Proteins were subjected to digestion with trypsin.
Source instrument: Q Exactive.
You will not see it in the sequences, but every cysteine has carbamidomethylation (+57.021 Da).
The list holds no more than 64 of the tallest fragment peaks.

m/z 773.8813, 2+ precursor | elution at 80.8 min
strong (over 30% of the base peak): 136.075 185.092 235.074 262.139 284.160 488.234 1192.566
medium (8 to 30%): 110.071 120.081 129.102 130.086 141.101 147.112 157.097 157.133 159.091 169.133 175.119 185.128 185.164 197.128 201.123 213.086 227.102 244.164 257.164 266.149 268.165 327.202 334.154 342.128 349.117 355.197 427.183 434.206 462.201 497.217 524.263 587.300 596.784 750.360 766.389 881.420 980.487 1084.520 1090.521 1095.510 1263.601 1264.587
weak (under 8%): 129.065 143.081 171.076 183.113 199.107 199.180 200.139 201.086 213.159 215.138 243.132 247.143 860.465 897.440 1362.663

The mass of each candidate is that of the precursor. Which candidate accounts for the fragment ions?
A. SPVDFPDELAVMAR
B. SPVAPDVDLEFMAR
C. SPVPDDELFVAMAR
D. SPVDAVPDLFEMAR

Answer: B

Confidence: near certain
Assigned peaks:
immonium F: 120.081
a(2): 157.097
y(1): 175.119
b(2): 185.092
b(3)-H2O: 266.149
PVA internal: 268.165
b(3): 284.160
a(4): 327.202
b(4): 355.197
PDVD internal: 427.183
y(4): 524.263
y(10)++: 596.784
y(6): 766.389
y(7): 881.420
y(8): 980.487
y(9): 1095.510
y(10): 1192.566
y(11): 1263.601
y(12): 1362.663
Probably mixed in: M(ox)SNIWFYVPEDK (2+, m/z 772.86): y(1) 147.112, b(2) 235.074, y(2) 262.139, b(3) 349.117, b(4) 462.201, y(4) 488.234, y(5) 587.300, y(6) 750.360